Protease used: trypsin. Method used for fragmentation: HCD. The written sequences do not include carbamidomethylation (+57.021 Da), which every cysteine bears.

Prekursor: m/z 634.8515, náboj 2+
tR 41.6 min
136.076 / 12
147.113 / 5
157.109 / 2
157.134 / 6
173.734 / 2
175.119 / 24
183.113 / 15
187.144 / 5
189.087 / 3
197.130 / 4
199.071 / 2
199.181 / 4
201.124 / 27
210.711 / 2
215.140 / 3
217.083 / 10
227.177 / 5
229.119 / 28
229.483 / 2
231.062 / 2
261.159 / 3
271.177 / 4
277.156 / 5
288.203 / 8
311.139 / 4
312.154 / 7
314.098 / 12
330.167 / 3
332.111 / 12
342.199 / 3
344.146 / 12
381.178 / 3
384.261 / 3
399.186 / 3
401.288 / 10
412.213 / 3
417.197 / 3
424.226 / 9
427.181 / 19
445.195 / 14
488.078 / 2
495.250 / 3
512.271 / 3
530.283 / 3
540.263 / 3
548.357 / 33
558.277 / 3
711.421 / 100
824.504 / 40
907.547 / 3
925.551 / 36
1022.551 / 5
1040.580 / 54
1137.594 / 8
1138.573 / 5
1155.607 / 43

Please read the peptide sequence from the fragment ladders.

At charge 2+, a precursor m/z of 634.8515 gives a neutral mass of 1267.688 Da.

y series (read from the C-terminus; start 19.018, water plus a proton):
y1 175.119: +156.101 = R
y2 288.203: +113.084 = L/I
y3 401.288: +113.085 = L/I
y4 548.357: +147.069 = F
y5 711.421: +163.064 = Y
y6 824.504: +113.083 = L/I
y7 925.551: +101.047 = T
y8 1040.580: +115.029 = D
y9 1155.607: +115.027 = D
Intact peptide (MH+) less the final y ion: 113.09 = L/I

b ladder, starting at 1.007 for a proton, read from the N-terminus:
b2 229.119: +228.112 = possibly D + L/I, or E + V, or M + P
b3 344.146: +115.027 = D
b4 445.195: +101.049 = T
b5 558.277: +113.082 = L/I

Match = LDDTLYFLLR, mass (calc.) = 1267.681 Da. These steps cannot tell L from I.

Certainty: 99%
What each peak is: 711.421 y5, 1040.580 y8, 1155.607 y9, 824.504 y6, 925.551 y7, 548.357 y4, 229.119 b2, 201.124 a2, 175.119 y1, 427.181 b4-H2O, 445.195 b4, 332.111 DDT internal, 344.146 b3, 136.076 imm. Y, 314.098 DDT-H2O internal, 401.288 y3, 217.083 DT internal, 424.226 LYF internal, 288.203 y2, 1137.594 y9-H2O, 312.154 DTL-H2O internal, 187.144 TL-CO internal, 1138.573 y9-NH3, 227.177 LL internal, 277.156 LY internal, 311.139 YF internal, 197.130 TL-H2O internal, 199.181 LL-CO internal, 271.177 y2-NH3, 261.159 FL internal, 558.277 b5, 530.283 a5, 189.087 DT-CO internal, 417.197 a4, 384.261 y3-NH3, 215.140 TL internal, 907.547 y7-H2O, 330.167 DTL internal, 540.263 b5-H2O, 199.071 DT-H2O internal, 231.062 DD internal, 157.109 y1-H2O